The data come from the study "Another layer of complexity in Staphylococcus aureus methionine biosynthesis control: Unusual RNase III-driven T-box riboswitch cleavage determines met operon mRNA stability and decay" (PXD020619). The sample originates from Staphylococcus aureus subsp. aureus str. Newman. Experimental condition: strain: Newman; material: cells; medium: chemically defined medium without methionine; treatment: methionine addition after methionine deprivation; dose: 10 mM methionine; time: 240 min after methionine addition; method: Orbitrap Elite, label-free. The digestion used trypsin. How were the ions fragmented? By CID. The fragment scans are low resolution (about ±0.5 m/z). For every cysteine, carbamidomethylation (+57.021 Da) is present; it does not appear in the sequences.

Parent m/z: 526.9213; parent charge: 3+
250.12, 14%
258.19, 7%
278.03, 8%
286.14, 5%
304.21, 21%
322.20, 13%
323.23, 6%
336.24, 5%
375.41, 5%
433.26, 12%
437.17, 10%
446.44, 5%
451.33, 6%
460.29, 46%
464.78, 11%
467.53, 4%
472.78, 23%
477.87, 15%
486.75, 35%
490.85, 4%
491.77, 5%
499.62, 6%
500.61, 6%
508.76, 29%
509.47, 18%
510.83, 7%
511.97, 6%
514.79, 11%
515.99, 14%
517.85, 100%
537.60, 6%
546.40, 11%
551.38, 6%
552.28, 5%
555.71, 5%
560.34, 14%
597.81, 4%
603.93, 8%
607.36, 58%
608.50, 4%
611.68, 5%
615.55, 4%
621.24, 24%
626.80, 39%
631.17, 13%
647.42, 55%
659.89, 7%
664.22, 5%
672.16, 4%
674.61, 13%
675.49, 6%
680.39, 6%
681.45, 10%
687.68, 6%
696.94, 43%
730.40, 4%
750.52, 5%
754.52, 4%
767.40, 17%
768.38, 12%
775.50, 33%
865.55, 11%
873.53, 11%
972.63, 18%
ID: ADVSNRDDVFN(+0.98)AVR
Probability: 90%
Close rivals: none
Modifications: deamidation on N11
Molecular formula: C65H103N21O25
Calculated mass: 1577.7434 Da
Share of listed intensity explained: 39%
Backbone bonds with an ion: 8 of 13
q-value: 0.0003
Protein's organism: Staphylococcus aureus
Precursor neutral mass: 1577.742 Da
Order not shown by the fragments: N5-R6, N11-R14
Fragment ions: {"a3": 258.19, "b3": 286.14, "y5^2": 304.21, "b6^2": 322.20, "b8^2": 437.17, "y4": 460.29, "b9-18^2": 477.87, "b9^2": 486.75, "b10^2": 560.34, "y10^2": 603.93, "y5": 607.36, "y5 M+1": 608.50, "y11^2": 647.42, "y12^2": 696.94, "y13^2": 754.52, "b8": 873.53, "b9": 972.63}